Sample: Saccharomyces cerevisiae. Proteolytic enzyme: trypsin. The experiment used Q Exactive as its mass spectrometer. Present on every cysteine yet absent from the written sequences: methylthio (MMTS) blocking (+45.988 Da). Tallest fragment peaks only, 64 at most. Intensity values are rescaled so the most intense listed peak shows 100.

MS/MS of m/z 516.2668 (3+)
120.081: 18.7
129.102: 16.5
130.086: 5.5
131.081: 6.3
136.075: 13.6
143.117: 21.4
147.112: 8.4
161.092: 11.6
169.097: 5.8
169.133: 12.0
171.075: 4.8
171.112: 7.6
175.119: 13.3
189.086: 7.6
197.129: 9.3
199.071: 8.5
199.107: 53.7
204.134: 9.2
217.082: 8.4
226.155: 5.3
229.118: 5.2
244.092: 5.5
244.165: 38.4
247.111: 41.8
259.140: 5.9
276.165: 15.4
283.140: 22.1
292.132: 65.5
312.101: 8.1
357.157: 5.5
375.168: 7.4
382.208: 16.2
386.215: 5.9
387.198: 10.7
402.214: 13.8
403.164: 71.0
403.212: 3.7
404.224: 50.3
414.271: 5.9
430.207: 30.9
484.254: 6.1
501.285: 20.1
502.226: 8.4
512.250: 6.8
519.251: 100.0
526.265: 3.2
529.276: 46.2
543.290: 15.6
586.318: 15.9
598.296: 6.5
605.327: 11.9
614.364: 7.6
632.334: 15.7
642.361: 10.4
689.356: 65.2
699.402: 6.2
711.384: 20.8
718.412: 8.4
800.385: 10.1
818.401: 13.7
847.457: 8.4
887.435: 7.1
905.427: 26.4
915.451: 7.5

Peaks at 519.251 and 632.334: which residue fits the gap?
The spacing of 113.083 matches leucine or isoleucine (L/I), whose residue mass is 113.084.

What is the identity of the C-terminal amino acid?
Arginine (R)

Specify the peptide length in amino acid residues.
It has 14 residues.

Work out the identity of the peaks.
175.119 = y1, 276.165 = y2, 404.224 = y3, 519.251 = y4, 632.334 = y5, 689.356 = y6, 818.401 = y7, 905.427 = y8, 197.129 = b2, 382.208 = b4, 529.276 = b5, 642.361 = b6, 915.451 = b9, 259.140 = y2-NH3, 386.215 = y3-H2O, 387.198 = y3-NH3, 502.226 = y4-NH3, 800.385 = y7-H2O, 512.250 = b5-NH3, 711.384 = b7-H2O, 169.133 = a2, 501.285 = a5, 614.364 = a6, 143.117 = int GL-CO, 169.097 = int PA, 171.112 = int GL, 189.086 = int SE-CO, 199.071 = int SE-H2O, 217.082 = int SE, 229.118 = int LD, 244.092 = int DQ, 283.140 = int PAN, 430.207 = int PANF, 543.290 = int PANFI, 120.081 = imm. F

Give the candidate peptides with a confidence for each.
VPANFISEGLDQTR
Chance of being right: 99%
Other possibilities: nothing close

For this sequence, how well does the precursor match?
-0.1 ppm, based on a calculated m/z of 516.2669.

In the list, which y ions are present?
y1, y2, y3, y4, y5, y6, y7 and y8.

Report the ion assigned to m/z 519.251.
m/z 519.251 is y4: the last 4 residues (DQTR), charge 1+.